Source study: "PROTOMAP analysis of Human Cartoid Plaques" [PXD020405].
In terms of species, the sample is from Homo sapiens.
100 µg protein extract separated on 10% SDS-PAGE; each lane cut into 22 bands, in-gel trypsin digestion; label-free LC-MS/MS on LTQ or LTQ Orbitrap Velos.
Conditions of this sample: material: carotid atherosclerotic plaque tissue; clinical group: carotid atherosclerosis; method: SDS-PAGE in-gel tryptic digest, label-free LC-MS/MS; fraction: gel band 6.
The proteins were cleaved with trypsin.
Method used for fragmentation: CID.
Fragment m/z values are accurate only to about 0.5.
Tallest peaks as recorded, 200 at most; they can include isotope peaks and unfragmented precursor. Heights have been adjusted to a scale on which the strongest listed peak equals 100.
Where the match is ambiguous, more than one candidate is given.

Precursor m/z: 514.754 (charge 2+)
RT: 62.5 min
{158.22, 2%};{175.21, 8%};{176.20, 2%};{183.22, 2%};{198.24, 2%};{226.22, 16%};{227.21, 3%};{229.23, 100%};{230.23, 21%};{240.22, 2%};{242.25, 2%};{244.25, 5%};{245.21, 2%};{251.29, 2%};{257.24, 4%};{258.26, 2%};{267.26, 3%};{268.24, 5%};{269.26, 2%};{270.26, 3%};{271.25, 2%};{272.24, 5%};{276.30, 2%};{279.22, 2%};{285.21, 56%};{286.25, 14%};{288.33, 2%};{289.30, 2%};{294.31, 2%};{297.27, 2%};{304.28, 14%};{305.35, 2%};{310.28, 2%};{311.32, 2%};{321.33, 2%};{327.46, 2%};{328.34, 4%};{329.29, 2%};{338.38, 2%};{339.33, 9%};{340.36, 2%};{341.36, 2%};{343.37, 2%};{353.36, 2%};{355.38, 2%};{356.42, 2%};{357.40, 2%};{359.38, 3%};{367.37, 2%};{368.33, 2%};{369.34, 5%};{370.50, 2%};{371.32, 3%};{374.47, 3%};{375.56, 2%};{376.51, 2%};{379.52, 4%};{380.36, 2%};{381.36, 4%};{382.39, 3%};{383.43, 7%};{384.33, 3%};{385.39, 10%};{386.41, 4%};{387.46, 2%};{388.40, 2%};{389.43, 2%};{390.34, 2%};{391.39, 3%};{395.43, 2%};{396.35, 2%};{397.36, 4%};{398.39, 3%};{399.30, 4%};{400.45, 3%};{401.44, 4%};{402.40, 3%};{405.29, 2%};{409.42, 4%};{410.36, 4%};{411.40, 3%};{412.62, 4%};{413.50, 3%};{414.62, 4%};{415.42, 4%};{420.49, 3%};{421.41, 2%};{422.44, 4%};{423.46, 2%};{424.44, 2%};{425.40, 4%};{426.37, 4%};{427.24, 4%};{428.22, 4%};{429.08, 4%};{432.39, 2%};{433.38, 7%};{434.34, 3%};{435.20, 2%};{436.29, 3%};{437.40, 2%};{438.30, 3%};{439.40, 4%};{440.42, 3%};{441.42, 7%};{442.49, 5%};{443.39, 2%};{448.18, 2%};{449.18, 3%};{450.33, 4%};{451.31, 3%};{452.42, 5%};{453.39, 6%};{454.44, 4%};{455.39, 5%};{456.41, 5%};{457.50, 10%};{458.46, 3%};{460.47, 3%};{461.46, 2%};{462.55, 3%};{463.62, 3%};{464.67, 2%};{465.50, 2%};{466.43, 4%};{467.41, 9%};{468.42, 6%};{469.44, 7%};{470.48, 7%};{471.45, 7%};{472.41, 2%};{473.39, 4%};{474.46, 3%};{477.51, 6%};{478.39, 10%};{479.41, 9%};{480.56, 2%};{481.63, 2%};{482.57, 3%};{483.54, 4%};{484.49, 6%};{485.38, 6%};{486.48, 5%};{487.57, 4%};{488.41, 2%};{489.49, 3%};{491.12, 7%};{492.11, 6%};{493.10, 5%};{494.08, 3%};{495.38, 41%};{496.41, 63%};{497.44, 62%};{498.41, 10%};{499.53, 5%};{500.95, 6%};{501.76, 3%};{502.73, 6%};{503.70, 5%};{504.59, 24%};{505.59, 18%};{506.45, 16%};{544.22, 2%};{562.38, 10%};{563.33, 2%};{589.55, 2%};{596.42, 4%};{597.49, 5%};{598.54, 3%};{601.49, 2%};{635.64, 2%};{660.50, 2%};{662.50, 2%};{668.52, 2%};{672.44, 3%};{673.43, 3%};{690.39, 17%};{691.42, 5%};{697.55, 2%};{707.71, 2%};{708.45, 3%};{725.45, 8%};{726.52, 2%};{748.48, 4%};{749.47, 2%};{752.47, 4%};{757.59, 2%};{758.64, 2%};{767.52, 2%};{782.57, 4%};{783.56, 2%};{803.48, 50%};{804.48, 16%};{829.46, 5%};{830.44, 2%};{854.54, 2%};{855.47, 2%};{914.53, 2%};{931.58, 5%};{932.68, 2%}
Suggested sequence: PQLQEEER [99%]
Modified residues: none | Theoretical neutral mass: 1027.4934 Da | Cleavages seen: 7 of 7 | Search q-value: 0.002 | Protein match: Phospholipid transfer protein (PLTP, P55058) | Precursor neutral mass: 1027.493 Da | Specificity: one end was not made by the enzyme | Order not shown by the fragments: none
Ions assigned: y1 = 175.21, a2 = 198.24, b2 = 226.22, y2 = 304.28, a3 = 311.32, b3 = 339.33, y3 = 433.38, b4-NH3 = 450.33, y7-H2O^2 = 457.50, b4 = 467.41, y4 = 562.38, y4 iso1 = 563.33, b5 = 596.42, y5 = 690.39, y5 iso1 = 691.42, b6-NH3 = 708.45, b6 = 725.45, b6 iso1 = 726.52, y6 = 803.48, y6 iso1 = 804.48, b7 = 854.54, y7 = 931.58, y7 iso1 = 932.68